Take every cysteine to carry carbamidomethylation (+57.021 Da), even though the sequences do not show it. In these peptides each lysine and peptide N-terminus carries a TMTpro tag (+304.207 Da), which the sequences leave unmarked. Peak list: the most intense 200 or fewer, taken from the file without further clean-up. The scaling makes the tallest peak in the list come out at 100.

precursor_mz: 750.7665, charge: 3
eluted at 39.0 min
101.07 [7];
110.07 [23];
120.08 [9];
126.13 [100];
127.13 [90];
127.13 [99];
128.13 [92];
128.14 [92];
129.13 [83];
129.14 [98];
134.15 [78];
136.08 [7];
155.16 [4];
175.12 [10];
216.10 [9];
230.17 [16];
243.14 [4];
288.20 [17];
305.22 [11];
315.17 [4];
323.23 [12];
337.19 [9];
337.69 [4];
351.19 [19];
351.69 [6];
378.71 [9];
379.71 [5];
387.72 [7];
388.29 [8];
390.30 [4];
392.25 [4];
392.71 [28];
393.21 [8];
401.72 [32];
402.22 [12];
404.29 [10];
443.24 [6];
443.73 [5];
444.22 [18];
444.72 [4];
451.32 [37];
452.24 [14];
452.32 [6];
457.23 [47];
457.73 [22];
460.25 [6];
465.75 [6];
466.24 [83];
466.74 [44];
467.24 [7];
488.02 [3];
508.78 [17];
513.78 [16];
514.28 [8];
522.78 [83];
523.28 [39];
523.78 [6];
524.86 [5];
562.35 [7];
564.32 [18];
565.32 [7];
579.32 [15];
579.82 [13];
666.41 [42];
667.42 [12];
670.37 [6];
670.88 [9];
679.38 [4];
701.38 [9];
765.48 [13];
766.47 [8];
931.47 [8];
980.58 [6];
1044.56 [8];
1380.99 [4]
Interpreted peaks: y1 +K = 451.32 | y3 +SQ = 666.41 | y4 +V = 765.48 | y6 +SQ = 980.58 | b1 +V = 404.29 | b2 +C = 564.32 | b3 +H = 701.38 | b3++ = 351.19 | b4++ +T = 401.72 | b5 +E = 931.47 | b5++ = 466.24 | b6 +L = 1044.56 | b6++ = 522.78 | b7++ +L = 579.32 | b9++ +LS = 679.38 | y2-NH3 = 562.35 | b4-H2O++ = 392.71 | b5-H2O++ = 457.23 | b6-H2O++ = 513.78 | b9-H2O++ = 670.37 | internal-SQ = 216.10 | internal-EL = 243.14 | internal-SQV = 315.17 | imm Q = 101.07 | imm H = 110.07 | cleaved tag = 305.22 | reporter ion = 126.13 | reporter ion = 127.13 | reporter ion = 127.13 | reporter ion = 128.13 | reporter ion = 128.14 | reporter ion = 129.13 | reporter ion = 129.14 | reporter ion = 134.15 | b3++ isotope = 351.69 | b4++ isotope = 402.22 | b5-H2O++ isotope = 457.73 | b5++ isotope = 466.74 | b5++ 2nd isotope = 467.24 | b6-H2O++ isotope = 514.28 | b6++ isotope = 523.28 | b6++ 2nd isotope = 523.78 | b2 isotope = 565.32 | b7++ isotope = 579.82 | y3 isotope = 667.42 | b9-H2O++ isotope = 670.88
Rank 1: VCHTELLLSQVSQK - very strong, 99%
Calculated mass: 2249.2699 Da
Error: +3.5 ppm
Matched intensity: 86%
Bond coverage: 12 of 13
Protein's organism: Mus musculus
Order not fixed by the main ion series: S12-Q13

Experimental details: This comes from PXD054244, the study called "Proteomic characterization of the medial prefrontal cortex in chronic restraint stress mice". The sample analysed here came from Mus musculus. Digestion: trypsin. Instrument for these spectra: Orbitrap Fusion Lumos.